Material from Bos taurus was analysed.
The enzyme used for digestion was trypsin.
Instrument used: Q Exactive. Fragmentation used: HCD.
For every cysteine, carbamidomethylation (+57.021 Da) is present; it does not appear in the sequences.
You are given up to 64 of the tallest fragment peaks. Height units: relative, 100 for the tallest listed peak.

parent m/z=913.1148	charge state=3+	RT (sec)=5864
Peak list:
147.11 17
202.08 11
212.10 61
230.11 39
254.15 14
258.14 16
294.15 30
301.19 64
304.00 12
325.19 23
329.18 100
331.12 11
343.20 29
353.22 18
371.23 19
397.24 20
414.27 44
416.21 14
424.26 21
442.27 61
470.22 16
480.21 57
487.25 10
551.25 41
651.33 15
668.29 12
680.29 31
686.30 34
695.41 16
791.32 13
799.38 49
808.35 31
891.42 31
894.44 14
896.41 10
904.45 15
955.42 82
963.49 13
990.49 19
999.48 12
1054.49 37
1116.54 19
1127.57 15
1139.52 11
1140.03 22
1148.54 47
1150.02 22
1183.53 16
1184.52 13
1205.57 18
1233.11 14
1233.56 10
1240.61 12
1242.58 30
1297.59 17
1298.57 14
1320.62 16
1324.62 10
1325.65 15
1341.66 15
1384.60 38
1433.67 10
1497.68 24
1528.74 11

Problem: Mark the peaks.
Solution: 147.11 [y1], 202.08 [int SN], 230.11 [b3], 254.15 [int PGV], 258.14 [int SAV], 294.15 [y2], 301.19 [a4], 329.18 [b4], 331.12 [int SNE], 371.23 [int SAVL], 414.27 [a5], 416.21 [y4-CH4SO], 424.26 [b5-H2O], 442.27 [b5], 470.22 [int PGVSE], 480.21 [y4], 551.25 [y5], 680.29 [y6], 695.41 [b8], 791.32 [y7-NH3], 808.35 [y7], 891.42 [y8-CH4SO], 955.42 [y8], 990.49 [y9-CH4SO], 1054.49 [y9], 1116.54 [y21-CH4SO(2+)], 1127.57 [b12], 1139.52 [y21-H2O(2+)], 1140.03 [y21-NH3(2+)], 1148.54 [y21(2+)], 1183.53 [y10], 1297.59 [y11], 1384.60 [y12], 1497.68 [y13]

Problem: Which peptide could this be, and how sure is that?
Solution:
* ASAVLPGVSESEILSNEVFQEAGEM(ox)K | almost certain, 99%

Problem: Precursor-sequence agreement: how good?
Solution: The theoretical m/z is 913.1127, which gives an error of +2.3 ppm.

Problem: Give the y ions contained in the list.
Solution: y1, y2, y4, y5, y6, y7, y8, y9, y10, y11, y12, y13 and y21.

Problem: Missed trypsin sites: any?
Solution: The peptide contains none.

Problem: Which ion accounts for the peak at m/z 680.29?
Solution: m/z 680.29 is labelled y6, which refers to the last 6 residues (EAGEMK), charge 1+.